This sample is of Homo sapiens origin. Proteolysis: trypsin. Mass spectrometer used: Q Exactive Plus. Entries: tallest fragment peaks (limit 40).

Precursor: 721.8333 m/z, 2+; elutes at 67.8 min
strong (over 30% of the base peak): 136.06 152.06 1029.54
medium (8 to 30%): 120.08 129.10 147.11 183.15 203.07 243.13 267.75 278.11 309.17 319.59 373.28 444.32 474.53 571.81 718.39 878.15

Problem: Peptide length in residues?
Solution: 12 residues in total.

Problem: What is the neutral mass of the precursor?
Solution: Applying (m/z − 1.00728) × 2 yields 1441.652 Da.

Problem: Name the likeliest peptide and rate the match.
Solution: SDLES[Phospho]LC[Carbamidomethyl]NALLK 99%

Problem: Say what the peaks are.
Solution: 129.10 [y1-H2O], 147.11 [y1], 203.07 [b2], 373.28 [y3], 444.32 [y4], 571.81 [y10-H3PO4^2], 718.39 [y6], 1029.54 [y9-H3PO4]

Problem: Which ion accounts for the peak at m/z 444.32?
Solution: At m/z 444.32 the ion is y4, which denotes the last 4 residues (ALLK), charge 1+.